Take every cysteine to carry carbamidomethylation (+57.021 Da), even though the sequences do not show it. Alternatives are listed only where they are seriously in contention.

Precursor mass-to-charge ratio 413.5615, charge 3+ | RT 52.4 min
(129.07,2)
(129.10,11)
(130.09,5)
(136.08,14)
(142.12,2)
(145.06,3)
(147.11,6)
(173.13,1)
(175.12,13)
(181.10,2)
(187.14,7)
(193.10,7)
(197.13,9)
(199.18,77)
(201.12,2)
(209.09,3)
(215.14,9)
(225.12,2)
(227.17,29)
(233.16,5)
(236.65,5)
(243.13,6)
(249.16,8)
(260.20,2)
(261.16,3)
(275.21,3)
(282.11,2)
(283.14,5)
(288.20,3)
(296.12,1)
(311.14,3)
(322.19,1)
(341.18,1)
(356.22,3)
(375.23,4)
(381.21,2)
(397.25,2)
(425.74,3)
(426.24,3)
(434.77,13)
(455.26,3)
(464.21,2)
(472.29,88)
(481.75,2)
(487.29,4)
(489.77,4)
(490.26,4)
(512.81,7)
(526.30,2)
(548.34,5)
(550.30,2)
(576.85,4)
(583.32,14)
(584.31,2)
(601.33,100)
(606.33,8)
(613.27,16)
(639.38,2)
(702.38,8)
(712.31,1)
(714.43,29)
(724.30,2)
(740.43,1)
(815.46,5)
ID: IFYITNPDKK, 99%
Elemental formula: C59H91N13O16; Precursor error: -6.5 ppm; Matched intensity: 32%; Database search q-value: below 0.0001; Protein: Endoribonuclease LACTB2 (Lactb2, A0A3L7I950); Protein's organism: Cricetulus griseus; Precursor neutral mass: 1237.663 Da
Ions assigned:
(129.07,2) (n/a)
(129.10,11) (y1-H2O+)
(130.09,5) (y1-NH3+)
(136.08,14) (Imm-Y)
(142.12,2) (n/a)
(145.06,3) (n/a)
(147.11,6) (y1+)
(173.13,1) (n/a)
(175.12,13) (n/a)
(181.10,2) (n/a)
(187.14,7) (n/a)
(193.10,7) (n/a)
(197.13,9) (n/a)
(199.18,77) (n/a)
(201.12,2) (n/a)
(209.09,3) (n/a)
(215.14,9) (n/a)
(225.12,2) (n/a)
(227.17,29) (n/a)
(233.16,5) (a2+)
(236.65,5) (n/a)
(243.13,6) (n/a)
(249.16,8) (n/a)
(260.20,2) (n/a)
(261.16,3) (b2+)
(275.21,3) (y2+)
(282.11,2) (n/a)
(283.14,5) (n/a)
(288.20,3) (n/a)
(296.12,1) (n/a)
(311.14,3) (n/a)
(322.19,1) (n/a)
(341.18,1) (n/a)
(356.22,3) (n/a)
(375.23,4) (n/a)
(381.21,2) (n/a)
(397.25,2) (n/a)
(425.74,3) (n/a)
(426.24,3) (internal ITNP)
(434.77,13) (n/a)
(455.26,3) (n/a)
(464.21,2) (n/a)
(472.29,88) (n/a)
(481.75,2) (n/a)
(487.29,4) (y4+)
(489.77,4) (y8++)
(490.26,4) (y8++ 13C)
(512.81,7) (n/a)
(526.30,2) (n/a)
(548.34,5) (n/a)
(550.30,2) (n/a)
(576.85,4) (n/a)
(583.32,14) (y5-H2O+)
(584.31,2) (y5-NH3+)
(601.33,100) (y5+)
(606.33,8) (n/a)
(613.27,16) (n/a)
(639.38,2) (n/a)
(702.38,8) (y6+)
(712.31,1) (n/a)
(714.43,29) (n/a)
(724.30,2) (n/a)
(740.43,1) (n/a)
(815.46,5) (y7+)

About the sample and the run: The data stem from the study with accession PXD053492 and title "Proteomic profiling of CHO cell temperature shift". Organism(s): Cricetulus griseus. The study asks how lowering culture temperature changes the proteome of a monoclonal antibody-producing CHO-K1 cell line. Shake-flask cultures were grown at 37 °C, and after 48 h some flasks were shifted to 31 °C while the others stayed at 37 °C. Cells were sampled for label-free LC-MS/MS proteomics. Sample details: strain: CHO-K1 (monoclonal antibody producing); material: cells; medium: SFM-II; treatment: temperature shift to 31 °C. The proteins underwent trypsin digestion. Spectra from Orbitrap Eclipse, fragmentation method HCD.